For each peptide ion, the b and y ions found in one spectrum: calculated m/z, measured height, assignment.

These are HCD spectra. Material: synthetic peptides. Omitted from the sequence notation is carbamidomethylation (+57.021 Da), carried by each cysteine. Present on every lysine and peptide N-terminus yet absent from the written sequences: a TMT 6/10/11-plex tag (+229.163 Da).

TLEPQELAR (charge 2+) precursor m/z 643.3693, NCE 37
175.119 <49> <y1>
246.156 <6> <y2>
331.218 <28> <b1>
357.201 <1> <y6++>
359.240 <24> <y3>
444.302 <22> <b2>
488.283 <3> <y4>
573.345 <100> <b3>
616.341 <2> <y5>
670.397 <5> <b4>
713.394 <82> <y6>
798.456 <18> <b5>
842.437 <13> <y7>
927.498 <36> <b6>
955.521 <23> <y8>
1040.583 <11> <b7>
1111.620 <13> <b8>

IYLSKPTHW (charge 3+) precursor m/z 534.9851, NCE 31
205.097 <7> <y1>
342.156 <19> <y2>
343.254 <7> <b1>
443.204 <2> <y3>
449.261 <1> <y5++>
506.318 <8> <b2>
532.349 <100> <b5++>
540.257 <9> <y4>
580.876 <6> <b6++>
619.402 <7> <b3>
631.400 <88> <b7++>
699.929 <27> <b8++>
706.434 <4> <b4>
897.514 <1> <y5>
984.546 <2> <y6>
1097.630 <1> <y7>

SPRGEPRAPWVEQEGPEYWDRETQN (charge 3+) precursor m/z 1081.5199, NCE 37
317.202 <25> <b1>
378.714 <16> <b5++>
505.291 <26> <b7++>
540.809 <7> <b8++>
570.356 <9> <b3>
647.311 <54> <y5>
682.375 <8> <b10++>
731.909 <9> <b11++>
756.420 <100> <b5>
796.431 <33> <b12++>
860.460 <8> <b13++>
924.981 <40> <b14++>
948.417 <7> <y7>
953.492 <12> <b15++>
1066.540 <24> <b17++>
1111.480 <11> <y8>
1244.070 <33> <y20++>
1298.625 <25> <b20++>
1394.597 <11> <y11>

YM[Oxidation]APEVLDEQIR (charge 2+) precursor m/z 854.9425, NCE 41
175.119 <48> <y1>
288.203 <10> <y2>
387.211 <2> <y6++>
393.234 <53> <b1>
416.262 <26> <y3>
436.745 <1> <y7++>
540.269 <15> <b2>
545.304 <100> <y4>
611.306 <10> <b3>
660.331 <8> <y5>
773.415 <37> <y6>
837.401 <13> <b5>
872.484 <35> <y7>
936.470 <6> <b6>
1001.526 <4> <y8>
1049.554 <1> <b7>
1098.579 <36> <y9>
1164.581 <2> <b8>
1169.616 <17> <y10>

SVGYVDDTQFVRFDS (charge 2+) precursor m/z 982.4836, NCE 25
317.202 <8> <b1>
416.271 <10> <b2>
473.292 <3> <b3>
524.246 <4> <y4>
636.355 <7> <b4>
735.424 <7> <b5>
798.915 <11> <b12++>
850.451 <29> <b6>
872.449 <6> <b13++>
898.442 <2> <y7>
929.962 <100> <b14++>
965.478 <43> <b7>
999.489 <41> <y8>
1114.516 <19> <y9>
1194.584 <2> <b9>
1229.543 <3> <y10>
1548.697 <3> <y13>
1647.765 <2> <y14>